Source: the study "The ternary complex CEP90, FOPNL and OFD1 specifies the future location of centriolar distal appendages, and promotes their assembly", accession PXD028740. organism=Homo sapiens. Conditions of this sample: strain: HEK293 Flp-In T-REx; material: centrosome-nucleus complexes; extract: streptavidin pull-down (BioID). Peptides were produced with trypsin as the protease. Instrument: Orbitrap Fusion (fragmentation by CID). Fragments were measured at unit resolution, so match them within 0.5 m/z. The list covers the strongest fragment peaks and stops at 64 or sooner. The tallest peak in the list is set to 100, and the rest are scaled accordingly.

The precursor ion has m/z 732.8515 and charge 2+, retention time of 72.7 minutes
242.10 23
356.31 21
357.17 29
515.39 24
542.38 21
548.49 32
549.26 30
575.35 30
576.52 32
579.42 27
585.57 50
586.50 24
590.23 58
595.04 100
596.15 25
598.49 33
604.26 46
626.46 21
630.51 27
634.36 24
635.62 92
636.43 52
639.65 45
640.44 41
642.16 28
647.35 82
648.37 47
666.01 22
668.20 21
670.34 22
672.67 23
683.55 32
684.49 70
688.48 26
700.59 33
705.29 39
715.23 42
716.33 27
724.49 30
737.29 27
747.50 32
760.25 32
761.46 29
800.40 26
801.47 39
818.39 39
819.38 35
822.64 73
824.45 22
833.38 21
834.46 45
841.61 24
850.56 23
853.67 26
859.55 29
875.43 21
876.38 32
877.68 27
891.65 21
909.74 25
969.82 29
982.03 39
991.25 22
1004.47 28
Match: LQNYGELGPGTTGAS (likely, 80%)
Observed mass: 1463.688 Da
Matched peaks:
242.10  b_2
356.31  b_3
590.23  y_7
647.35  y_8
705.29  b_6
760.25  y_9
800.40  b_7-H2O
818.39  b_7
875.43  b_8